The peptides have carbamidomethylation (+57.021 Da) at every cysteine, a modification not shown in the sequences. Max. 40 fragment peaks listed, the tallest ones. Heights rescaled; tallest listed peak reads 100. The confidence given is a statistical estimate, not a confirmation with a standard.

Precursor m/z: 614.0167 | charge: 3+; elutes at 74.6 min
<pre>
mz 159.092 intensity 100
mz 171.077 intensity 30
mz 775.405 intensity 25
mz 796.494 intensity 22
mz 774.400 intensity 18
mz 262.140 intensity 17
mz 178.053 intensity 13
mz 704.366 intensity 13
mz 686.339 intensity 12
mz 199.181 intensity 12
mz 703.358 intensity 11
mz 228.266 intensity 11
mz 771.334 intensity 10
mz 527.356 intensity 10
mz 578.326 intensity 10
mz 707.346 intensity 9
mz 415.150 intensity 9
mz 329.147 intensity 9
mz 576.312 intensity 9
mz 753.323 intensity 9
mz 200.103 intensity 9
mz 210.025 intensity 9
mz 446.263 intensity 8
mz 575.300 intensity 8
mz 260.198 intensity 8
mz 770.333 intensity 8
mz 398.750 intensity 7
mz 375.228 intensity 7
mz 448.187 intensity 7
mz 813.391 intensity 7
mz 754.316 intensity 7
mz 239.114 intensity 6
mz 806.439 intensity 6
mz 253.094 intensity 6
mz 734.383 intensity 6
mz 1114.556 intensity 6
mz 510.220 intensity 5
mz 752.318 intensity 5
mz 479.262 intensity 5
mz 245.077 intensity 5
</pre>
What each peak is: 199.181 [a2]; 260.198 [y2]; 398.750 [y8 2+]; 479.262 [b4]; 527.356 [y5]; 578.326 [b5]; 734.383 [b14 2+]; 796.494 [y8]; 806.439 [b7]
What it could be:
1. LLDHVIDTHPATPGILK, probable
PTMs: none
Explained intensity: 17%
Order taken from the database: L1-H4, I6-D7, T8-H9, P10-T12, P13-G14, L16-K17

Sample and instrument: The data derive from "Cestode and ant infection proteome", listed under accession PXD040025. Organism(s): Temnothorax nylanderi. Protease used: trypsin. Peptides were fragmented with HCD and the spectra were recorded on Q Exactive HF.